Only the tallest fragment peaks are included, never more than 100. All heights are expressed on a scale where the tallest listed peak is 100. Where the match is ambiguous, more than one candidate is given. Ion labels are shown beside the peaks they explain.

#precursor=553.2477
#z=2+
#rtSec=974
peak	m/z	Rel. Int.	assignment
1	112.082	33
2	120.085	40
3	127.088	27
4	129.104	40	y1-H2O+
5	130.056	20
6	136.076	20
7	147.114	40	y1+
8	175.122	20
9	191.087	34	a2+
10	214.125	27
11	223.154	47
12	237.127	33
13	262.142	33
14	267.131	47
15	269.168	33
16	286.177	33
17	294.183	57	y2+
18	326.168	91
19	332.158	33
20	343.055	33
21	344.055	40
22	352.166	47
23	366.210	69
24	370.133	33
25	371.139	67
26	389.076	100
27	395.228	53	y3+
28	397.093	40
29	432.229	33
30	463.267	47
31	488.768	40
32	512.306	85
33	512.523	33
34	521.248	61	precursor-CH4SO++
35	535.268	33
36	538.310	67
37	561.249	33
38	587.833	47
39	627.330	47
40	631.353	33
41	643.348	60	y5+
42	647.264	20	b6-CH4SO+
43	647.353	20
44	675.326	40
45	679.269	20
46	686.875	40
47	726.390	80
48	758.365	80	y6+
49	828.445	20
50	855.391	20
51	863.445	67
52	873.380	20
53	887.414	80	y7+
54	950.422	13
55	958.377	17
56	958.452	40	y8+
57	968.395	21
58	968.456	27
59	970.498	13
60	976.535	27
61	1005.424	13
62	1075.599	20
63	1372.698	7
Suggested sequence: M[+15.9949]AEDTFTFK
How sure: 0.99
Close rivals: none found
Modified residues: oxidation on M1
Elemental formula: C49H72N10O17S
Mass error: +1.0 ppm
Cleavages seen: 7 of 8
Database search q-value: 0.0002
Residues the ladder does not order: T5-F6

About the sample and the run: Experimental condition: organism: Hordeum vulgare; strain: Golden Promise; material: embryo; extract: phosphopeptide enrichment (HAMMOC, titania). The enzyme used for digestion was trypsin. Which instrument? TripleTOF 5600.